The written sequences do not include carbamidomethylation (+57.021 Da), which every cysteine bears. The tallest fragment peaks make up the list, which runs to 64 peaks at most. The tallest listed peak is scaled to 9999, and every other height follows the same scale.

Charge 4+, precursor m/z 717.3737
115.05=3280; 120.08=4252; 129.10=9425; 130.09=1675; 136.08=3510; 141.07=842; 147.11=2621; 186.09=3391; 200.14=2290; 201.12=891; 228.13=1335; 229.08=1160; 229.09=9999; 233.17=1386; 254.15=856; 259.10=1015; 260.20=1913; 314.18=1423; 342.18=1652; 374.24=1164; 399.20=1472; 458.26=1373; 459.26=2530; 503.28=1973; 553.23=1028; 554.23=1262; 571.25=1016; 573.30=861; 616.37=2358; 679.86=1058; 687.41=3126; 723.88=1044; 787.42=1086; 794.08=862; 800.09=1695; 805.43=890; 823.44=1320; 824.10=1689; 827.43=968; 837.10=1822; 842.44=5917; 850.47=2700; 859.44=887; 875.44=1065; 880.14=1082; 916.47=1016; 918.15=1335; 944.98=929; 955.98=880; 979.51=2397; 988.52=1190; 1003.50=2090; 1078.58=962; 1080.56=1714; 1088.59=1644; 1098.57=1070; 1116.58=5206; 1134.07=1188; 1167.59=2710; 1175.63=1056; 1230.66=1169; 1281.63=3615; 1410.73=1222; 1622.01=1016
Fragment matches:
- 129.10: y1-H2O
- 842.44: y22^3
- 1116.58: y19-H2O^2
- 120.08: imm(F)
- 1281.63: y11
- 136.08: imm(Y)
- 687.41: y6
- 1167.59: y10
- 850.47: y7
- 147.11: y1
- 979.51: y8
- 616.37: y5
- 200.14: internal-NL-CO
- 503.28: y4
- 260.20: y2
- 1080.56: y9
- 130.09: y1-NH3
- 458.26: internal-ESIK
- 228.13: internal-NL
- 823.44: y21^3
- 374.24: y3
- 229.08: b2
- 880.14: y23^3
- 201.12: internal-SI
- 805.43: y14^2
Potential peptides:
- (+42.01)-AN(+0.98)LGAFQNRLESIKNSTEYAIENLK	0.95
Explained intensity: 52%
Backbone bonds with an ion: 15 of 24
Precursor neutral mass: 2865.466 Da

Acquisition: The sample was taken from Borreliella burgdorferi. Sample details: run type: fraction series; strain: B31-5A4; extract: total proteome, high pH reversed-phase fractionation; fraction: fraction 10.